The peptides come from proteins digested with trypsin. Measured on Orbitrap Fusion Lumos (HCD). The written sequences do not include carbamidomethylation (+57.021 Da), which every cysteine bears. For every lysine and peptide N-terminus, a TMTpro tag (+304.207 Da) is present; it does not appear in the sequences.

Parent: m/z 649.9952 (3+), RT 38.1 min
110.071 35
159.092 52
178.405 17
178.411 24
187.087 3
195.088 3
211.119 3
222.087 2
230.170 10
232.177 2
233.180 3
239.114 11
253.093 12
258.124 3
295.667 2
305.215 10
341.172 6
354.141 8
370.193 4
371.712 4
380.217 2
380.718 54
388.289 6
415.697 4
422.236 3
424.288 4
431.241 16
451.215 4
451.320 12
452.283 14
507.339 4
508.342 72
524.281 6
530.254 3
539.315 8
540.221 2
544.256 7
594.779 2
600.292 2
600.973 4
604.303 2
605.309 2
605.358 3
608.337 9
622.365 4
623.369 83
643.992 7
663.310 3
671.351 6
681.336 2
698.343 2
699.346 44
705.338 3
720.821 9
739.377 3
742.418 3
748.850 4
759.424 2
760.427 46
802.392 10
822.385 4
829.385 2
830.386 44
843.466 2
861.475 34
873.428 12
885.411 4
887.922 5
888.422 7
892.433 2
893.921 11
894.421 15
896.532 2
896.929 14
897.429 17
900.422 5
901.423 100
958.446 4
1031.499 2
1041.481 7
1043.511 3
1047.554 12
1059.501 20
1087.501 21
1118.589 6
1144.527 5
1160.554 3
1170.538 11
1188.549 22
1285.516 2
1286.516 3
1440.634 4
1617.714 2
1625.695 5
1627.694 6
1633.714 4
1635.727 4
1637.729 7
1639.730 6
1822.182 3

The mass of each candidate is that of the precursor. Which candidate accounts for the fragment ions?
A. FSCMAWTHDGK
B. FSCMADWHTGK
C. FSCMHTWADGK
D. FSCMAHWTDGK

A (FSCMAWTHDGK). Matched b and y ions: 22 for A, 14 for B, 13 for C and 16 for D.

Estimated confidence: almost certain
Fragment matches:
| m/z | ion |
|---|---|
| 901.423 | b5 |
| 623.369 | y3 |
| 508.342 | y2 |
| 380.718 | y4(2+) |
| 159.092 | W immonium |
| 760.427 | y4 |
| 830.386 | b4 |
| 699.346 | b3 |
| 110.071 | H immonium |
| 861.475 | y5 |
| 1188.549 | b7 |
| 1087.501 | b6 |
| 1059.501 | a6 |
| 431.241 | y5(2+) |
| 452.283 | b1 |
| 253.093 | int(HD) |
| 451.320 | y1 |
| 1047.554 | y6 |
| 873.428 | a5 |
| 239.114 | int(TH) |
| 1170.538 | b7-18 |
| 305.215 | intact tag |
| 802.392 | a4 |
| 720.821 | b9(2+) |
| 354.141 | int(THD) |
| 539.315 | b2 |
| 643.992 | parent-18(3+) |
| 1118.589 | y7 |
| 671.351 | a3 |
| 524.281 | y6(2+) |
| 748.850 | y10(2+) |
| 371.712 | y4-18(2+) |
| 1440.634 | b9 |
| 424.288 | a1 |
| 1160.554 | a7 |
| 211.119 | int(TH-28) |
| 605.358 | y3-18 |
| 705.338 | y9(2+) |
| 742.418 | y4-18 |
| 422.236 | y5-18(2+) |
| 258.124 | int(AW) |
| 663.310 | b8(2+) |
| 681.336 | b3-18 |
| 540.221 | int(WTHD) |
| 843.466 | y5-18 |